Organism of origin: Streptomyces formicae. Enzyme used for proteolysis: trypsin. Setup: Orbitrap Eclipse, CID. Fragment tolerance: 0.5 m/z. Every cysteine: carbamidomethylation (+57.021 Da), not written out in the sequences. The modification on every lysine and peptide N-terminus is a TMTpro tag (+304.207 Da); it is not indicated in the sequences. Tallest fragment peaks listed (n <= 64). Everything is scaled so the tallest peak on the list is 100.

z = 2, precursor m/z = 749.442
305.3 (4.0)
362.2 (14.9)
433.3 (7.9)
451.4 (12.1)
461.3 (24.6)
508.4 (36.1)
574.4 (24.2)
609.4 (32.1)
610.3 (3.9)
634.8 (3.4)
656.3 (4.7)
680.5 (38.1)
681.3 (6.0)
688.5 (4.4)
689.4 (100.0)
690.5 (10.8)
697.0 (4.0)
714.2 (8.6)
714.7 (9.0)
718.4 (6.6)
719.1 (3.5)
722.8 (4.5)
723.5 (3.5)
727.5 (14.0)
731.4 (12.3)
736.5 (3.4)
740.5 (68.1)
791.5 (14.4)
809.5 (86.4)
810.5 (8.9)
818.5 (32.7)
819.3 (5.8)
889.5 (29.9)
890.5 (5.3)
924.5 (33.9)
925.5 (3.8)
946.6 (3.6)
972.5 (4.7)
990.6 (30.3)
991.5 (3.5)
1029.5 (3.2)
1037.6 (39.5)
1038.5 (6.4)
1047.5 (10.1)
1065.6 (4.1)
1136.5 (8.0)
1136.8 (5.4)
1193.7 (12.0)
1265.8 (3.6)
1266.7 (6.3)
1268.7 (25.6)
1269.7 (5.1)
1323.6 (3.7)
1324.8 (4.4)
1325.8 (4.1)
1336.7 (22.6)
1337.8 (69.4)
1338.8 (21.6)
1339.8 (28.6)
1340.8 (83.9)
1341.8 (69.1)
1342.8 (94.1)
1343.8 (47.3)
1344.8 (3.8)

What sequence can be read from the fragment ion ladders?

Precursor record: m/z 749.442 | charge 2+ | neutral mass 1496.869 Da.

From a start of water plus a proton (19.018), the y ions read from the C-terminal end:
y1 451.4: +432.4 = K(+304.21)
y2 508.4: +57.0 = G
y3 609.4: +101.0 = T
y4 680.5: +71.1 = A
y5 809.5: +129.0 = E
y6 924.5: +115.0 = D
y7 1037.6: +113.1 = L/I
y8 1136.5: +98.9 = V
The whole peptide (MH+) lies 361.4 above the last y ion, matching G with the terminal +304.21

b series, N-terminal end first, starting from the mass of a proton (1.007):
b1 362.2: +361.2 = G with the terminal +304.21
b2 461.3: +99.1 = V
b3 574.4: +113.1 = L/I
b4 689.4: +115.0 = D
b5 818.5: +129.1 = E
b6 889.5: +71.0 = A
b7 990.6: +101.1 = T
b8 1047.5: +56.9 = G
Delta (MH+ - H2O - last b): 432.4 = K(+304.21)

The matched peptide is GVLDEATGK, calculated mass 1496.870 Da. Telling L from I takes more than these masses.

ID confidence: very strong, 99%
Fragment annotation: 362.2 b1; 451.4 y1; 461.3 b2; 508.4 y2; 574.4 b3; 609.4 y3; 610.3 y3 isotope; 680.5 y4; 681.3 y4 isotope; 689.4 b4; 690.5 b4 isotope; 740.5 precursor-H2O²⁺; 791.5 y5-H2O; 809.5 y5; 810.5 y5 isotope; 818.5 b5; 819.3 b5 isotope; 889.5 b6; 890.5 b6 isotope; 924.5 y6; 925.5 y6 isotope; 972.5 b7-H2O; 990.6 b7; 991.5 b7 isotope; 1029.5 b8-H2O; 1037.6 y7; 1038.5 y7 isotope; 1047.5 b8; 1136.5 y8